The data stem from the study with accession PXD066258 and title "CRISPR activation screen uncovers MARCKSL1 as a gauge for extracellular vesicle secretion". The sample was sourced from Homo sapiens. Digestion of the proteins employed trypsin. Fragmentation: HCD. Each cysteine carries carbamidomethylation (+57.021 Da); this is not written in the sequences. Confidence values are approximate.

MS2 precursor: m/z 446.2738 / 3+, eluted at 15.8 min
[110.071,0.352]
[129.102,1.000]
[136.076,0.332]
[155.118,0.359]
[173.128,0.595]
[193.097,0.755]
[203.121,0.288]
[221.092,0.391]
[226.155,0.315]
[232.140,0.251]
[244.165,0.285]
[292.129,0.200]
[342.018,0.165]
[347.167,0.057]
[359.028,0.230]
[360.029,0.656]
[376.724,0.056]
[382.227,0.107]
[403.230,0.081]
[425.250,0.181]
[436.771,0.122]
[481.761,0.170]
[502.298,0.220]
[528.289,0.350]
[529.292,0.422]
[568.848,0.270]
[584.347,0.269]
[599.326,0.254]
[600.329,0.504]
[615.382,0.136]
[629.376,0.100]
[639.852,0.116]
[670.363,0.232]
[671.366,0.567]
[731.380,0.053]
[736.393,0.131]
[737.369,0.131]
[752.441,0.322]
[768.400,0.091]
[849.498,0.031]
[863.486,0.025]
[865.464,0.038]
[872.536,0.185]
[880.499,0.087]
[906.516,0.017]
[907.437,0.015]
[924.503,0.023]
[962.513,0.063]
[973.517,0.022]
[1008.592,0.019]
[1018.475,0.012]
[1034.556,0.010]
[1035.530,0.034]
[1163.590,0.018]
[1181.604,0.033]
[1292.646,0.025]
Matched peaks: [(110.071, "immonium H"), (173.128, "a2"), (376.724, "y6^2"), (403.230, "y3"), (502.298, "y4"), (568.848, "y9^2"), (615.382, "y5"), (752.441, "y6"), (880.499, "y7"), (1008.592, "y8")]
Likeliest peptide: SIKKQHLVEVR (confidence 0.99)
Share of listed intensity explained: 18% | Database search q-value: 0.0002 | Protein's organism: Homo sapiens | Neutral mass: 1335.800 Da